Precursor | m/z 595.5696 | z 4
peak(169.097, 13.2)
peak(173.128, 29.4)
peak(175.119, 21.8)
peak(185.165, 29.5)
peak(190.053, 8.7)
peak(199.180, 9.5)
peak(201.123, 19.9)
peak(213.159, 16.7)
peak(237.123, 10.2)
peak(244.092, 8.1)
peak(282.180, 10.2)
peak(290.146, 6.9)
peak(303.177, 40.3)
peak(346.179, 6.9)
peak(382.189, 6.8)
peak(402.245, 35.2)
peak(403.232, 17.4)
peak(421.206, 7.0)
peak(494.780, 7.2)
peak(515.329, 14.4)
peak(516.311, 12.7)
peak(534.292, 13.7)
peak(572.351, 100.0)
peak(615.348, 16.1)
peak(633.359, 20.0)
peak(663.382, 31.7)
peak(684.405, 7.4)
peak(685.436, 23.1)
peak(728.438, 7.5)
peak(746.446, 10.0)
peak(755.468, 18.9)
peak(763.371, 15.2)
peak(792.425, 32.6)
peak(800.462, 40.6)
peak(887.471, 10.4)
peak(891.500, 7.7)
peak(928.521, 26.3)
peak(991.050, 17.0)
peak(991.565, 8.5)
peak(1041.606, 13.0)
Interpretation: LVTYGVLAGSTEM[+15.9949]IQDIGLVGAR
Estimated confidence: high
Formula: C104H175N27O34S
Monoisotopic mass: 2378.2515 Da
Intensity explained: 66%
Backbone bonds with an ion: 13 of 22
Precursor neutral mass: 2378.249 Da
Residues whose order the peaks leave open: L1-V2, T3-G5, A8-M13, G21-A22
Peak labels: VT-CO internal = 173.128, y(1)+ = 175.119, a(2)+ = 185.165, VT internal = 201.123, b(2)+ = 213.159, QD internal = 244.092, y(3)+ = 303.177, y(4)+ = 402.245, VTYG internal = 421.206, y(5)+ = 515.329, b(5)+ = 534.292, y(6)+ = 572.351, b(6)-H2O+ = 615.348, b(6)+ = 633.359, y(7)+ = 685.436, b(7)-H2O+ = 728.438, b(7)+ = 746.446, y(8)+ = 800.462, y(9)+ = 928.521, y(10)+ = 1041.606

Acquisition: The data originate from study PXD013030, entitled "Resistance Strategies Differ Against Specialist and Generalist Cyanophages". Sample details: organism: Synechococcus; treatment: uninfected. The digestion used trypsin. Instrument = Q Exactive; fragmentation = HCD.